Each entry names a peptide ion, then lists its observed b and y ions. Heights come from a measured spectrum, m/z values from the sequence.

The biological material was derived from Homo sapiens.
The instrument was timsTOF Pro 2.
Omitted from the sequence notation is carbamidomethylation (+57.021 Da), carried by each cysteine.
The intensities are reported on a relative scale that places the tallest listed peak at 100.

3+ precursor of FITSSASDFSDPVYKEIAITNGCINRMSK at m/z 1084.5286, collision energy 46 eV
261.160	100	b2
607.309	58	b6
739.384	88	y13++
809.368	7	b8
979.973	53	b18++
1047.545	49	y18++
1087.039	70	b20++
1105.059	48	y19++
1158.495	31	b11
1172.571	39	b22++
1180.556	58	y10
1279.623	75	y22++
1354.616	74	b13
1358.657	32	y24++
1402.173	55	y25++
1496.213	15	y27++
1517.679	45	b14

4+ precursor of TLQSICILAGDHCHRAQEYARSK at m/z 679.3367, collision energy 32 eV
343.198	45	b3
623.326	70	y10++
655.332	55	b12++
771.871	100	y12++
829.384	86	y13++
857.895	67	y14++
881.448	46	y7
893.414	72	y15++
917.446	51	b16++
949.956	67	y16++
952.485	49	y8
1006.498	72	y17++
1045.997	7	b18++
1086.513	66	y18++
1186.571	17	y20++

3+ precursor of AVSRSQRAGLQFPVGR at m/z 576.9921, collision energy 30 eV
331.209	80	y3
393.222	100	b7++
414.246	79	b4
428.262	91	y4
513.794	96	b10++
575.330	41	y5
577.823	13	b11++
614.849	96	y11++
651.357	16	b12++
658.365	34	y12++
699.884	59	b13++
749.418	79	b14++
777.929	80	b15++
816.473	64	y7
944.531	43	y9

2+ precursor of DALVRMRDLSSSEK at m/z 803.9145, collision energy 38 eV
300.155	100	b3
650.336	73	y6
686.365	67	b6
842.466	92	b7
957.493	21	b8

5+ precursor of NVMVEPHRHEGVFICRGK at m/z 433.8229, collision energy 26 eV
317.179	16	y5++
345.159	50	b3
390.713	58	y6++
440.247	62	y7++
520.266	100	y4
601.809	54	y10++
633.350	66	y5
679.859	61	y11++
748.389	33	y12++
780.419	63	y6
796.915	33	y13++
879.487	29	y7
936.508	35	y8
1065.551	40	y9

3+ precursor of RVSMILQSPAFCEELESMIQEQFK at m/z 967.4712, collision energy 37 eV
294.181	19	y2
343.209	27	b3
414.742	25	b7++
422.240	27	y3
458.258	38	b8++
462.236	46	y7++
506.784	49	b9++
542.303	31	b10++
551.282	100	y4
570.274	23	y9++
587.333	21	b5
615.837	29	b11++
626.816	55	y10++
679.341	48	y5
691.337	39	y11++
695.852	28	b12++
700.417	9	b6
760.373	37	b13++
792.425	33	y6
824.895	30	b14++
828.476	21	b7
835.874	24	y13++
881.437	43	b15++
909.408	43	y14++
915.508	31	b8
923.466	48	y7
945.958	17	b16++
989.474	9	b17++
993.453	12	y16++
1010.498	34	y8
1012.561	3	b9
1036.969	20	y17++
1054.994	35	b18++
1083.598	30	b10
1100.998	19	y18++
1111.536	15	b19++
1139.540	39	y9
1175.566	19	b20++
1230.666	32	b11
1240.087	19	b21++
1252.624	30	y10
1304.116	19	b22++
1377.650	21	b23++
1381.667	19	y11
1390.697	27	b12
1510.709	7	y12
1648.782	13	b14

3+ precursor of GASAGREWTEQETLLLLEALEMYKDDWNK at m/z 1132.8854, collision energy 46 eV
261.156	49	y2
447.235	38	y3
500.258	23	b6
562.262	58	y4
651.789	48	b12++
671.311	100	y10++
677.289	31	y5
702.313	43	b13++
758.855	72	b14++
771.351	35	y12++
815.379	49	b8
815.397	54	b15++
827.893	55	y13++
871.939	59	b16++
928.481	37	b17++
1028.521	63	b19++
1085.063	53	b20++
1099.488	22	y8
1228.530	23	y9
1302.571	45	b12
1412.651	36	y11
1418.197	42	b25++
1541.694	20	y12
1568.750	10	b27++